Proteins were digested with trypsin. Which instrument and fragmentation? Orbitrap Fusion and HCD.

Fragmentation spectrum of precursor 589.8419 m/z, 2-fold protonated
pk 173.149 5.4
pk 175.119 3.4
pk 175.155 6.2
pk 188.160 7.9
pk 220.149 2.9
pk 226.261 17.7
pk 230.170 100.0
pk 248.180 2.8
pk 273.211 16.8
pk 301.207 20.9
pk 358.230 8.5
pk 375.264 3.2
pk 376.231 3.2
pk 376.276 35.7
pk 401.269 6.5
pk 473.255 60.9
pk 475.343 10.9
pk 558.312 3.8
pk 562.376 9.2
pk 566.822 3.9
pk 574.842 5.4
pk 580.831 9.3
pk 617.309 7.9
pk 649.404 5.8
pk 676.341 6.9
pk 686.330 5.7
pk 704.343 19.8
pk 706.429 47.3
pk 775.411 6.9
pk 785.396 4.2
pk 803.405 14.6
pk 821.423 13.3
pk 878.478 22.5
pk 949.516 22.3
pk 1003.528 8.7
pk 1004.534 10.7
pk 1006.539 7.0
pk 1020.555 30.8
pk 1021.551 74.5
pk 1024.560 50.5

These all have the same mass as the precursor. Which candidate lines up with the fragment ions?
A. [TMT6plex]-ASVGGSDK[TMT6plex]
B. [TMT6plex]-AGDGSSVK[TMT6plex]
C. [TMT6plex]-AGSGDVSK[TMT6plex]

B - [TMT6plex]-AGDGSSVK[TMT6plex].

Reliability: 99%
Peak labels:
* 230.170 = whole tag
* 273.211 = a1
* 301.207 = b1
* 358.230 = b2
* 376.276 = y1
* 473.255 = b3
* 475.343 = y2
* 562.376 = y3
* 580.831 = precursor-H2O++
* 617.309 = b5
* 649.404 = y4
* 676.341 = a6
* 686.330 = b6-H2O
* 704.343 = b6
* 706.429 = y5
* 775.411 = a7
* 785.396 = b7-H2O
* 803.405 = b7
* 878.478 = y7